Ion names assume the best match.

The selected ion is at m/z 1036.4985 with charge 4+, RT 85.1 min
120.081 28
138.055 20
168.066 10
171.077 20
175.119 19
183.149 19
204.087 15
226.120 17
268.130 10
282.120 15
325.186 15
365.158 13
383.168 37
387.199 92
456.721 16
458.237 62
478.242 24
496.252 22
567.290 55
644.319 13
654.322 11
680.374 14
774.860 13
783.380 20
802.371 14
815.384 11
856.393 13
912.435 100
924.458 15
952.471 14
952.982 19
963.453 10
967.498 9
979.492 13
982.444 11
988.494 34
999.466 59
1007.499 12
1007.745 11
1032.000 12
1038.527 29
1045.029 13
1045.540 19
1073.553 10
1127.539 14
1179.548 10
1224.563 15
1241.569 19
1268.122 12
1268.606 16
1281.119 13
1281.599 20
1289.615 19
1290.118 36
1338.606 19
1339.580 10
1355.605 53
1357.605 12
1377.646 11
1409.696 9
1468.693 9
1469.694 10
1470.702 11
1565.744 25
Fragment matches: y8 912.44; y3 387.20; y4 458.24; y9 999.47; b5 567.29; y12 1355.61; b3 383.17; b24 2+ isotope 1290.12; b18 2+ 988.49; F immonium 120.08; y14 1565.74; b4-H2O 478.24; b4 496.25; y14 2+ 783.38; y1 175.12; b24 2+ 1289.62; b17 2+ 952.98; y11 1241.57; y8 2+ 456.72; internal NPI 325.19; b16 2+ 924.46; b2 282.12; b6 680.37; y10 1127.54; y14-NH3 2+ 774.86; b24-NH3 2+ 1281.12; y5 644.32; b9 979.49; b19 2+ 1045.03; b3-H2O 365.16; p-H2O 4+ 1032.00; internal PINNQS 654.32; y9-NH3 982.44; y13 2nd isotope 1470.70; y7 815.38; b20 2+ 1073.55; y13 isotope 1469.69; y13 1468.69
Match: [Carbamyl]-THTIAINNANTFQHQLGALGC[Carbamidomethyl]SANPINNQSPGNWAPDR
Assignment confidence: 85%
Alternatives: something else [15%]
Modifications: carbamylation on the N-terminus and carbamidomethylation on C21
Elemental formula: C175H268N58O58S
Calculated mass: 4141.9525 Da
Error: +3.0 ppm
Explained intensity: 72%
Bonds covered: 23 of 37
Residues whose order the peaks leave open: T1-H2, N7-A9, N10-L16, C21-N24, G32-N33, P36-D37

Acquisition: The peptides result from digestion with trypsin. The data come from LTQ Orbitrap Velos.